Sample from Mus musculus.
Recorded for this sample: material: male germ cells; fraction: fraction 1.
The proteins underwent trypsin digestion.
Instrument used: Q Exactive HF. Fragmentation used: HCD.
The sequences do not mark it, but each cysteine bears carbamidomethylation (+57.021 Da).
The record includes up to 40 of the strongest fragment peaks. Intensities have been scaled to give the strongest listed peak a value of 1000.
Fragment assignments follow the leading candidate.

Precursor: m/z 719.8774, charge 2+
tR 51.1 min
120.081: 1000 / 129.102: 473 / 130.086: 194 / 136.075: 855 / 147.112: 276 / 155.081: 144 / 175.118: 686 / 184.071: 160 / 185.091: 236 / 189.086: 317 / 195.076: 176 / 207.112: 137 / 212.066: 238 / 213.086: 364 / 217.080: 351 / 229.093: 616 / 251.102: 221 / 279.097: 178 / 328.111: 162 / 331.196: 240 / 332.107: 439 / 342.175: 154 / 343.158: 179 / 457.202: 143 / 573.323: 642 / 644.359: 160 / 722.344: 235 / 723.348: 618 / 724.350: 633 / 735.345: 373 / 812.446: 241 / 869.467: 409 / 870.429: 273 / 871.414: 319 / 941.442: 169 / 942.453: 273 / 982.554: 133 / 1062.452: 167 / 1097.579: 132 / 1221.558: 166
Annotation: 147.112: y1 +K, 573.323: y5, 644.359: y6 +A, 812.446: y8 +PA, 869.467: y9 +G, 982.554: y10 +L, 1097.579: y11 +D, 229.093: b2 +NN, 342.175: b3 +L, 457.202: b4 +D, 129.102: y1-H2O, 130.086: y1-NH3, 212.066: b2-NH3, 343.158: int NLD
Match: NNLDLGPAAPSLEK
Conf.: 99%
Modifications: none | Molecular formula: C62H103N17O22 | Mass error: -4.2 ppm | From protein: Histone-lysine N-methyltransferase 2A (Kmt2a, P55200) | Protein positions: 969-982 | Stretches of unproven order: P7-A8, P10-E13